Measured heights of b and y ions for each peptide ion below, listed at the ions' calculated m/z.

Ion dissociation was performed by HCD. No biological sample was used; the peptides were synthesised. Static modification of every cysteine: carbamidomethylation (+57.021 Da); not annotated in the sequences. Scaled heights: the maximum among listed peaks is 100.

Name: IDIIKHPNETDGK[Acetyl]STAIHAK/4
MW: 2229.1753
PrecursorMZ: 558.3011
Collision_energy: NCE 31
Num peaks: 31
147.113 19 y1
218.150 18 y2
229.118 36 b2
270.169 3 y5^2
320.692 10 y6^2
342.202 21 b3
355.209 40 y3
364.208 9 y7^2
449.261 4 y8^2
455.286 3 b4
466.272 3 b8^2
468.293 26 y4
477.772 3 y9^2
504.255 5 y14^3
535.285 4 y10^2
539.330 44 y5
581.317 14 b10^2
630.334 11 y17^3
638.830 22 b11^2
640.378 51 y6
667.341 25 b12^2
668.029 12 y18^3
706.371 31 y19^3
720.440 3 b6
727.410 100 y7
752.394 18 b13^2
755.878 25 y14^2
824.408 12 y15^2
881.952 3 b16^2
888.455 9 y16^2
954.537 5 y9

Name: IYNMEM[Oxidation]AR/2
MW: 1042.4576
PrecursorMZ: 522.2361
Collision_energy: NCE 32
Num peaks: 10
175.119 7 y1
246.156 4 y2
277.155 21 b2
391.198 10 b3
393.191 8 y3
465.694 3 y7^2
522.238 25 b4
653.275 28 y5
767.317 100 y6
930.381 42 y7

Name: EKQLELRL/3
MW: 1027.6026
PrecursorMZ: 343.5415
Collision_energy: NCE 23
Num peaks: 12
132.102 2 y1
201.147 2 y3^2
258.145 2 b2
288.203 23 y2
322.211 2 y5^2
386.203 6 b3
401.287 100 y3
450.287 5 y7^2
499.287 3 b4
530.330 46 y4
643.414 3 y5
771.472 1 y6

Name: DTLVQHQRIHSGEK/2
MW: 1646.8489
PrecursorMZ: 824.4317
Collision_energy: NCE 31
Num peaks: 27
147.113 7 y1
217.082 9 b2
330.166 52 b3
333.177 23 y3
420.209 62 y4
429.234 19 b4
546.289 21 y9^2
557.268 38 y5
610.318 27 y10^2
614.831 14 b10^2
658.347 14 b11^2
659.852 34 y11^2
670.352 13 y6
686.858 18 b12^2
694.352 17 b6
716.394 15 y12^2
751.379 100 b13^2
766.918 85 y13^2
822.410 12 b7
826.453 24 y7
954.512 35 y8
978.512 21 b8
1091.596 83 b9
1219.629 54 y10
1228.655 44 b10
1318.698 11 y11
1372.708 6 b12

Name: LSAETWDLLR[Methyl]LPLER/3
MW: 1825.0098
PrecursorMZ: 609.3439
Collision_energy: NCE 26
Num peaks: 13
175.119 1 y1
201.123 17 b2
272.160 1 b3
401.203 3 b4
455.795 1 y7^2
512.337 5 y8^2
514.298 2 y4
569.851 6 y9^2
662.890 19 y10^2
713.414 43 y11^2
777.936 36 y12^2
813.454 100 y13^2
856.970 82 y14^2

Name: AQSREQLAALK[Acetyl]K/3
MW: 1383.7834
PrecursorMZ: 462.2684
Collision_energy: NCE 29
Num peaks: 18
147.113 10 y1
200.103 17 b2
251.173 1 y4^2
286.692 1 y5^2
317.218 30 y2
350.672 8 b6^2
407.214 2 b7^2
430.302 18 y3
501.340 34 y4
549.835 3 y9^2
572.279 4 b5
572.377 41 y5
593.351 100 y10^2
657.380 13 y11^2
685.461 9 y6
700.337 27 b6
813.421 6 b7
884.458 2 b8

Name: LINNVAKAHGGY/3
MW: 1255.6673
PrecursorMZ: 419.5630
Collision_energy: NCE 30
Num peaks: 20
182.081 26 y1
227.175 16 b2
239.103 8 y2
296.124 10 y3
316.661 2 y6^2
341.218 3 b3
352.180 5 y7^2
401.714 10 y8^2
433.183 31 y4
455.261 6 b4
458.735 26 y9^2
504.220 31 y5
515.757 100 y10^2
554.330 1 b5
572.299 54 y11^2
632.315 23 y6
703.352 85 y7
802.421 28 y8
916.464 16 y9
1030.506 6 y10

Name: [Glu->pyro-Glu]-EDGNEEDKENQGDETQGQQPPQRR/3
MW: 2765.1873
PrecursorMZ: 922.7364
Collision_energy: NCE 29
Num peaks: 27
175.119 17 y1
284.088 4 b3
327.196 40 y5^2
391.225 12 y6^2
398.131 33 b4
455.254 8 y7^2
483.765 23 y8^2
527.173 50 b5
547.794 15 y9^2
598.318 34 y10^2
653.384 9 y5
656.216 9 b6
662.839 96 y11^2
720.353 10 y12^2
748.864 55 y13^2
812.893 34 y14^2
869.914 90 y15^2
934.436 100 y16^2
998.483 69 y17^2
1028.380 16 b9
1055.997 67 y18^2
1120.518 46 y19^2
1142.423 7 b10
1185.039 15 y20^2
1270.482 5 b11
1296.545 9 b23^2
1442.530 17 b13

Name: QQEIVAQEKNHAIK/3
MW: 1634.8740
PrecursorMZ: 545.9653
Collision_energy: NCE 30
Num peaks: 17
147.113 22 y1
257.124 7 b2
355.719 3 y6^2
386.167 4 b3
420.240 3 y7^2
484.270 12 y8^2
519.788 85 y9^2
569.322 100 y10^2
625.864 30 y11^2
690.386 50 y12^2
710.431 8 y6
745.392 9 b13^2
754.415 3 y13^2
839.473 11 y7
967.532 9 y8
1038.569 10 y9
1137.637 2 y10

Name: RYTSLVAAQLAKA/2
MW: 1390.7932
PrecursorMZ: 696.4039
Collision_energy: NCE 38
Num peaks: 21
218.150 64 y2
289.187 21 y3
320.172 2 b2
360.706 24 b6^2
396.224 49 b7^2
402.271 7 y4
421.219 2 b3
431.743 20 b8^2
495.772 2 b9^2
508.251 5 b4
530.330 1 y5
552.314 6 b10^2
601.367 2 y6
621.336 36 b5
672.404 1 y7
720.404 60 b6
791.441 65 b7
862.478 59 b8
990.537 100 b9
1103.621 26 b10
1174.658 29 b11